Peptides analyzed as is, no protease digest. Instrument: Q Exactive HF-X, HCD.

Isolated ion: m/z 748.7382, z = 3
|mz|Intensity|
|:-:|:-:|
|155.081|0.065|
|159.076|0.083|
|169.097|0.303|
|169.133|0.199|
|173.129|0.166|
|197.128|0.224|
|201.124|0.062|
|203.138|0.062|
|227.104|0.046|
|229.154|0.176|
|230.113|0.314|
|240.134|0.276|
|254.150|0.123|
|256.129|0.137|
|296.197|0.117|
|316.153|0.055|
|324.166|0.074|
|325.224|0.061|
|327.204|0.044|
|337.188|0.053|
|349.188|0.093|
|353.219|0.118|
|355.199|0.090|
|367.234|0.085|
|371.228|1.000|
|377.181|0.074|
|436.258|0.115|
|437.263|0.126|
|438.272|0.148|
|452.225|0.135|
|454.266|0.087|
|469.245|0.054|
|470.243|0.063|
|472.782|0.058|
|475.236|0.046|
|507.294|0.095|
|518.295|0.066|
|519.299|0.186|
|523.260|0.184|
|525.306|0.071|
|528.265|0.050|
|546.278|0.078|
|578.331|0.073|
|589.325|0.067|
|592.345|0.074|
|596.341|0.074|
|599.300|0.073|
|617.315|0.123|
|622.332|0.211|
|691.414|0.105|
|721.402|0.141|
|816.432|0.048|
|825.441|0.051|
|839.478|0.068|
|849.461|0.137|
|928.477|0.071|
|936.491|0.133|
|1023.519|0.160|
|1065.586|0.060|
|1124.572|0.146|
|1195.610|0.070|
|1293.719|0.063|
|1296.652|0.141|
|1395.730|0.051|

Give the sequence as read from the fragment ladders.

Taking the precursor at m/z 748.7382 with its charge of 3+, we get a neutral mass of 2243.193 Da.

y ions read from the C-terminal end; the starting point is water plus a proton (19.018):
y 452.225: +433.207 = a stretch of undetermined residues
y 523.260: +71.035 = A
y 622.332: +99.072 = V
y 721.402: +99.070 = V
y 849.461: +128.059 = Q
y 936.491: +87.030 = S
y 1023.519: +87.028 = S
y 1124.572: +101.053 = T
y 1195.610: +71.038 = A
y 1296.652: +101.042 = T
Delta (MH+ - last y): 947.55 = a stretch of undetermined residues

The b ions, taken from the N-terminus, build up from a proton (1.007):
b2 159.076: +158.069 = perhaps A + S, or G + T (order unknown)
b3 256.129: +97.053 = P
b4 355.199: +99.070 = V
b5 454.266: +99.067 = V
b6 525.306: +71.040 = A
b7 596.341: +71.035 = A
b 1395.730: +799.389 = a stretch of undetermined residues

The complement of y 1296.652 lies 352.21 from b 596.341: a stretch of undetermined residues

So far the sequence reads [gap 158.069]PVVAA[gap 352.21]TATSSQVVA[gap 433.207], with masses in place of the unread parts.

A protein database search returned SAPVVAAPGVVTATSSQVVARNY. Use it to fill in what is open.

- SA: calculated 158.069, observed 158.069
- PGVV: calculated 352.211, observed 352.21
- RNY: calculated 433.207, observed 433.207
Calculated mass 2243.191 Da; observed 2243.193 Da.

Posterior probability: 99%
Interpreted peaks:
mz,ion
159.076,b2
240.134,AAP internal
254.150,PGV internal
256.129,b3
296.197,PVV internal
327.204,a4
337.188,b4-H2O
353.219,PGVV internal
355.199,b4
367.234,APVV internal
371.228,VVTA internal
436.258,b5-H2O
438.272,PVVAA internal
452.225,y3
454.266,b5
507.294,b6-H2O
523.260,y4
525.306,b6
578.331,b7-H2O
596.341,b7
622.332,y5
721.402,y6
816.432,y16-NH3 2+
849.461,y7
936.491,y8
1023.519,y9
1124.572,y10
1195.610,y11
1296.652,y12
1395.730,b16